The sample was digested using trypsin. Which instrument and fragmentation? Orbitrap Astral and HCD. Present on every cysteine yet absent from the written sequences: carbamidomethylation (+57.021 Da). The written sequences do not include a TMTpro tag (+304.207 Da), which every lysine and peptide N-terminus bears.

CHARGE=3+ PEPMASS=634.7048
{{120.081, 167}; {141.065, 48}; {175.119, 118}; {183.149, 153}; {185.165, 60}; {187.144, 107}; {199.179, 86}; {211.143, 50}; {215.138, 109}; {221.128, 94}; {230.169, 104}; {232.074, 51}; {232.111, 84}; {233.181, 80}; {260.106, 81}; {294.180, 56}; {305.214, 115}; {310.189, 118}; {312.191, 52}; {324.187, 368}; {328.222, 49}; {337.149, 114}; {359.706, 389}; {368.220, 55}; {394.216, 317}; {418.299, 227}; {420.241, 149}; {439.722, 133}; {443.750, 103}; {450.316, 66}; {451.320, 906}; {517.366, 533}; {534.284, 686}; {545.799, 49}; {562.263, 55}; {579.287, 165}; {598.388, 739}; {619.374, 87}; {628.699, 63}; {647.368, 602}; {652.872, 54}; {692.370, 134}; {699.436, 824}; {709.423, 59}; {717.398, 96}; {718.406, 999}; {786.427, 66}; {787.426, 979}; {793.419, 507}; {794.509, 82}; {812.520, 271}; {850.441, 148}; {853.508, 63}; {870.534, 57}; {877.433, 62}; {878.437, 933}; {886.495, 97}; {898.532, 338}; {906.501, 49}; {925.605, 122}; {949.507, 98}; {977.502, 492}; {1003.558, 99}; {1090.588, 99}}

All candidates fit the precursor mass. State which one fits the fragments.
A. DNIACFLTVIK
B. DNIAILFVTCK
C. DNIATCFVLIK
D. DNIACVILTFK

Choice D, DNIACVILTFK. Matched b and y ions by option: 6 for A, 5 for B, 5 for C and 12 for D.

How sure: near certain
Explained peaks:
m/z 451.320: y(1)
m/z 598.388: y(2)
m/z 699.436: y(3)
m/z 812.520: y(4)
m/z 925.605: y(5)
m/z 420.241: b(1)
m/z 534.284: b(2)
m/z 647.368: b(3)
m/z 718.406: b(4)
m/z 878.437: b(5)
m/z 977.502: b(6)
m/z 1090.588: b(7)
m/z 794.509: y(4)-H2O
m/z 619.374: a(3)
m/z 850.441: a(5)
m/z 949.507: a(6)
m/z 628.699: prec-H2O(3+)
m/z 187.144: internal-LT-CO
m/z 215.138: internal-LT
m/z 232.074: internal-AC
m/z 232.111: internal-CV-CO
m/z 260.106: internal-CV
m/z 328.222: internal-ILT
m/z 120.081: imm. F
m/z 305.214: intact tag